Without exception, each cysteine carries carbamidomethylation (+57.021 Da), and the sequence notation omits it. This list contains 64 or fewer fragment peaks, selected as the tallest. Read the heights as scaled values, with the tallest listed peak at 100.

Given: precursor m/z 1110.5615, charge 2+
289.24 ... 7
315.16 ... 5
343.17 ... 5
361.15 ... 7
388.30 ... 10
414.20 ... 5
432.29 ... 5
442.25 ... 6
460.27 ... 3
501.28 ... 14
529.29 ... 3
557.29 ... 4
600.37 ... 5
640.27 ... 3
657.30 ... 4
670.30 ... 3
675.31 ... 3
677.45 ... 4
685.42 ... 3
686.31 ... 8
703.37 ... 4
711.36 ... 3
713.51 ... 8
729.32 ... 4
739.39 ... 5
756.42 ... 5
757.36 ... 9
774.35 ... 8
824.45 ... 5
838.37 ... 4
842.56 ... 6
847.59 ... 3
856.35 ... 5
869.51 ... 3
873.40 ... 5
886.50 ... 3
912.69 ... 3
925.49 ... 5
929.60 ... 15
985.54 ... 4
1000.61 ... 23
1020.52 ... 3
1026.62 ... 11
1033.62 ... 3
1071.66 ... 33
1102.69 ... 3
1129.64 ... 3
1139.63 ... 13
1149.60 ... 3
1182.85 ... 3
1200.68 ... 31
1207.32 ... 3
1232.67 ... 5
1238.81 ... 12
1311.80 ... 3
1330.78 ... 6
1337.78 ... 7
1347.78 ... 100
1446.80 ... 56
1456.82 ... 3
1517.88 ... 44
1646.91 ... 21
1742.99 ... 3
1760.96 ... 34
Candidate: unidentified

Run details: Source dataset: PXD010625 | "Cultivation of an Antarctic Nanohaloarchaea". Sample details: run type: fraction series; organism: Candidatus Nanohaloarchaeum antarcticus with Halorubrum lacusprofundi (enrichment co-culture); material: cells (whole cell protein extract); extract: SDS-PAGE gel slice, in-gel trypsin digest; fraction: gel slice 52-95 kDa. Proteins were cut into peptides with trypsin. The mass spectrometer used for acquisition was Orbitrap Fusion Lumos. Fragment tolerance: 0.5 m/z.